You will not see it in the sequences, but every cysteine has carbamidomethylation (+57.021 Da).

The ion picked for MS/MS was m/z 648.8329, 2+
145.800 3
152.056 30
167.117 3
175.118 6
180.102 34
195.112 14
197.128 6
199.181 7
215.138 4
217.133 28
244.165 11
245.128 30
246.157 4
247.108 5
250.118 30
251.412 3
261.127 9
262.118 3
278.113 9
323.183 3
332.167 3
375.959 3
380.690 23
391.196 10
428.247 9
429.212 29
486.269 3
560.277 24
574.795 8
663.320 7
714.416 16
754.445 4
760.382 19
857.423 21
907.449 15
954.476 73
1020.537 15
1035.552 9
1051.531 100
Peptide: FPPPPPPYGGGGR selected as M+1 (0.90)
Modifications: none | Cleavages seen: 7 of 12
Peak assignments:
  167.117 internal-PP-CO
  175.118 y1+
  195.112 internal-PP
  217.133 a2+
  245.128 b2+
  278.113 internal-YGG
  332.167 y7++
  380.690 y8++
  429.212 y9++
  486.269 internal-PPPPP
  574.795 y12++
  663.320 y7+
  760.382 y8+
  857.423 y9+
  954.476 y10+
  1051.531 y11+

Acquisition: This one is from Caenorhabditis elegans. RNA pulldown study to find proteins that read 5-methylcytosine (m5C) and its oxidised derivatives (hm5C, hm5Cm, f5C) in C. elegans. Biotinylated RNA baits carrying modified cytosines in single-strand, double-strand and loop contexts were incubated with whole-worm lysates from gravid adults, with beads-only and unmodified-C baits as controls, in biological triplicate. Recorded for this sample: material: whole worm lysate, RNA bait pulldown; time: gravid adult; medium: NGM plates with E. coli HB101. Proteins were subjected to digestion with trypsin. Instrument = Q Exactive. Note that fragments of known charge are reported as if singly charged.